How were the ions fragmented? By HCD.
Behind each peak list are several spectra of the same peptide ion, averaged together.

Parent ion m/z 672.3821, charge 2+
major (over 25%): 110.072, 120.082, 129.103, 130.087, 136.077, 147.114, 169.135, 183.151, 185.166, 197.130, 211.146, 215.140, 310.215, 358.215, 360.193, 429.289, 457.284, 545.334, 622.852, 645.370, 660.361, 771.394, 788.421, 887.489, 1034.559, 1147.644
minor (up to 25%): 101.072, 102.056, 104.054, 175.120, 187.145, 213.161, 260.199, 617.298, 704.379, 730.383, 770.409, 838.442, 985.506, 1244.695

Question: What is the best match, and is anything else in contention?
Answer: VPLFVQN[+0.9840]GEVIK, 0.99

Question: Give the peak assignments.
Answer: y1 (147.114), y2 (260.199), y5 (545.334), y6 (660.361), y7 (788.421), y8 (887.489), y9 (1034.559), y10 (1147.644), y11 (1244.695), y11 2+ (622.852), b2 (197.130), b3 (310.215), b4 (457.284), b9 (985.506), y1-H2O (129.103), y1-NH3 (130.087), y7-H2O (770.409), y7-NH3 (771.394), a2 (169.135), a4 (429.289), int. PL-CO (183.151), int. VI-CO (185.166), int. PL (211.146), int. VI (213.161), int. PLF (358.215), immonium Q (101.072), immonium E (102.056), immonium F (120.082)

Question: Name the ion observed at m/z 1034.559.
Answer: That's y9 at m/z 1034.559, in other words the last 9 residues (FVQNGEVIK), charge 1+.

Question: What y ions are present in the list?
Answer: y1, y2, y5, y6, y7, y8, y9, y10 and y11.

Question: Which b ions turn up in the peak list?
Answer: b2, b3, b4 and b9.